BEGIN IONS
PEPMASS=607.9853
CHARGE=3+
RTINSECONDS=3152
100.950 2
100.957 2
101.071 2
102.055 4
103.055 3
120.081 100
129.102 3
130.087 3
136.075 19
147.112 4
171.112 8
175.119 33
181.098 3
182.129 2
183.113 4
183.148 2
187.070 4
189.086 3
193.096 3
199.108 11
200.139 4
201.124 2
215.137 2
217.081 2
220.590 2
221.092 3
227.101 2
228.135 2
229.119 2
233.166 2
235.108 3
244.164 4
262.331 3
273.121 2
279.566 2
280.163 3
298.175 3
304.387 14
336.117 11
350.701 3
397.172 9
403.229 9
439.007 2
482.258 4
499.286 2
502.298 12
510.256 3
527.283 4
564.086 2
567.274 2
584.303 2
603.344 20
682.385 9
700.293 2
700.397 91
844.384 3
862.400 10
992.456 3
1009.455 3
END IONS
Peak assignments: a1 (101.071), imm(E) (102.055), imm(F) (120.081), imm(Y) (136.075), internal GI (171.112), y1 (175.119), internal PT-H2O (181.098), internal TV-H2O (183.113), internal EG (187.070), internal GY-CO (193.096), internal PT (199.108), a2 (200.139), internal TV (201.124), internal GY (221.092), b2 (228.135), internal VE (229.119), y2-NH3 (273.121), internal PTV-H2O (280.163), internal PTV (298.175), internal GYD (336.117), y6^2 (350.701), b4-NH3 (397.172), y3 (403.229), a5 (499.286), y4 (502.298), b5-NH3 (510.256), b5 (527.283), b6-NH3 (567.274), b6 (584.303), y5 (603.344), y6-H2O (682.385), y6 (700.397), b8-H2O (844.384), b8 (862.400), b9 (1009.455)
Top hit: QVEGIGYDFIPTVLDR
Chance of being right: 99%
Modifications: none | Formula: C83H128N20O26 | Calculated monoisotopic mass: 1820.9309 Da | Mass error: +1.8 ppm | Matched intensity: 85% | Observed mass: 1820.934 Da | Termini: one end was not made by the enzyme

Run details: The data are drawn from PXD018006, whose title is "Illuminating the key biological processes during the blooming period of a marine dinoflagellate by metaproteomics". Sample: Prorocentrum donghaiense. Recorded for this sample: material: cells (field phytoplankton); setting: coastal sea, dinoflagellate bloom area; extract: tryptic peptides, high-pH reversed-phase fraction. Proteins were digested with trypsin. MS2 spectra: HCD, acquired on Q Exactive HF.